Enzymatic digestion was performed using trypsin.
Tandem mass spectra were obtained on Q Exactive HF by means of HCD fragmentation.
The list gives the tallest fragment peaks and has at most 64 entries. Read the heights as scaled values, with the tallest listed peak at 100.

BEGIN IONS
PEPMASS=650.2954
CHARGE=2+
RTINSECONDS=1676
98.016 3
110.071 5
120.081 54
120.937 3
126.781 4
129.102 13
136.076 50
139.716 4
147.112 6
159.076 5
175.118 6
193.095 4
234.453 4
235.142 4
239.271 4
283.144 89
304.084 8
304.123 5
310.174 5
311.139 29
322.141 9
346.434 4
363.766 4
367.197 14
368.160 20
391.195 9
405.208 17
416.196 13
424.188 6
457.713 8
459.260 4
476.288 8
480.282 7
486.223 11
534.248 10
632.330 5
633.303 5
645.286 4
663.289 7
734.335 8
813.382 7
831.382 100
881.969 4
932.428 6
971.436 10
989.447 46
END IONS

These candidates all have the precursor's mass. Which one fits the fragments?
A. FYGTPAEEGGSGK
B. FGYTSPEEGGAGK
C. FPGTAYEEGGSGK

(A)
Matched fragment ions of the b and y series: 11 for A, 5 for B and 4 for C.

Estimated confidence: 0.99
Peak annotations:
| m/z | ion |
|---|---|
| 120.081 | imm. F |
| 129.102 | y1-H2O |
| 136.076 | imm. Y |
| 147.112 | y1 |
| 159.076 | GT internal |
| 283.144 | a2 |
| 311.139 | b2 |
| 322.141 | YGT internal |
| 368.160 | b3 |
| 405.208 | y5 |
| 416.196 | y9(2+) |
| 457.713 | y10-H2O(2+) |
| 486.223 | y11-H2O(2+) |
| 534.248 | y6 |
| 645.286 | y7-H2O |
| 663.289 | y7 |
| 734.335 | y8 |
| 813.382 | y9-H2O |
| 831.382 | y9 |
| 932.428 | y10 |
| 971.436 | y11-H2O |
| 989.447 | y11 |